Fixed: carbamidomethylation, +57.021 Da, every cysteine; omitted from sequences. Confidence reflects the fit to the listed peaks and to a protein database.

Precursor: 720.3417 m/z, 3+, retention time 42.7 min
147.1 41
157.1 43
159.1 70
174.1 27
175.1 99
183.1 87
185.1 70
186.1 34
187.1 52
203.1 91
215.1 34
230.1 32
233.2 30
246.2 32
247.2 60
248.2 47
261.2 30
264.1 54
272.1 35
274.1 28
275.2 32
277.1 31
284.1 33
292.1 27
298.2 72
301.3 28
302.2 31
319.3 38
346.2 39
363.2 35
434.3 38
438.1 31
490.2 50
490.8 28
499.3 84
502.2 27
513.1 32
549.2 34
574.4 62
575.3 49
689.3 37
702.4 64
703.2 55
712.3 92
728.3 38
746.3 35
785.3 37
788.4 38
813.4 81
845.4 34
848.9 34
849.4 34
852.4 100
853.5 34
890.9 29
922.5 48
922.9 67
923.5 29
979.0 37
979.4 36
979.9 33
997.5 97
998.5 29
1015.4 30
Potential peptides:
- TTIFEINASSKDPSSQM(ox)MR, about even
- TTIFEINASSKDPSSQMM(ox)R, about even
Organism: Mus musculus
What each peak is for the first candidate:
y1-18: 157.1
y1: 175.1
b2: 203.1
y13(2+): 728.3
b14(2+): 746.3
y15(2+): 848.9
y7: 852.4
y7 isotope: 853.5
y16(2+): 922.9
y17(2+): 979.0

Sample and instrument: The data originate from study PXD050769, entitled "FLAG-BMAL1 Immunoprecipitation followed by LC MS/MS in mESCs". The sample was sourced from Mus musculus. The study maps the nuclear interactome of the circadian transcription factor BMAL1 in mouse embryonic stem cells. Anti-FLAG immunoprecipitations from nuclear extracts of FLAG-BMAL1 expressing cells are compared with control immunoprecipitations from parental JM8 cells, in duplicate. Conditions of this sample: strain: embryonic stem cells; material: nuclear extract; genotype: FLAG-BMAL1 expressing; treatment: anti-FLAG immunoprecipitation; extract: anti-FLAG pull-down, on-bead tryptic digest. The peptides result from digestion with trypsin. Fragmentation was carried out by HCD, with LTQ Orbitrap as the instrument. Fragment tolerance: 0.5 m/z.